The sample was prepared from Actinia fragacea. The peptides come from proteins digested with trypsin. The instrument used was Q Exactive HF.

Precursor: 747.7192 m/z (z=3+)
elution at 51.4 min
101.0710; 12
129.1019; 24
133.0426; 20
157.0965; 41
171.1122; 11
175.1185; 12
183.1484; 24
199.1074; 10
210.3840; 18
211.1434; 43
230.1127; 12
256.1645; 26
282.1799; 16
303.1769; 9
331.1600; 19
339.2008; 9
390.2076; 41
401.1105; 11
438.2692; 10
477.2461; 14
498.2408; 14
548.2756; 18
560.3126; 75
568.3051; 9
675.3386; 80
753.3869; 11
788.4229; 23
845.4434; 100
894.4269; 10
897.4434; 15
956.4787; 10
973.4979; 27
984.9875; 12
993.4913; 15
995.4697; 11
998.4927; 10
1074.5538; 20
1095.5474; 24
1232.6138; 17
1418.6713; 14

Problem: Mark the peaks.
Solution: 175.1185 y1, 303.1769 y2, 390.2076 y3, 560.3126 y5, 675.3386 y6, 788.4229 y7, 845.4434 y8, 973.4979 y9, 1074.5538 y10, 1232.6138 y12, 1418.6713 y14, 993.4913 y20++, 157.0965 b2, 256.1645 b3, 956.4787 y9-NH3, 984.9875 y20-NH3++, 129.1019 a2, 171.1122 GL internal, 183.1484 PL-CO internal, 211.1434 PL internal, 230.1127 TQ internal, 282.1799 PLA internal, 331.1600 TTQ internal, 339.2008 PLAG internal, 568.3051 PLAGTQ internal, 101.0710 Q immonium

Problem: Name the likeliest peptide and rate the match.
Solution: GVVPLAGTQGEGTTQGLDGLSQR
Estimated probability: 99%

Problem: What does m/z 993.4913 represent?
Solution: The peak at m/z 993.4913 comes from y20++, that is, the last 20 residues (PLAGTQGEGTTQGLDGLSQR), charge 2+.

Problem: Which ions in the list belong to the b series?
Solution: b2 and b3.

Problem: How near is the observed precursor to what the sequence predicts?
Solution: The theoretical m/z is 747.7205, which gives an error of -1.7 ppm.

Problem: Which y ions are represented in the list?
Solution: y1, y2, y3, y5, y6, y7, y8, y9, y10, y12, y14 and y20.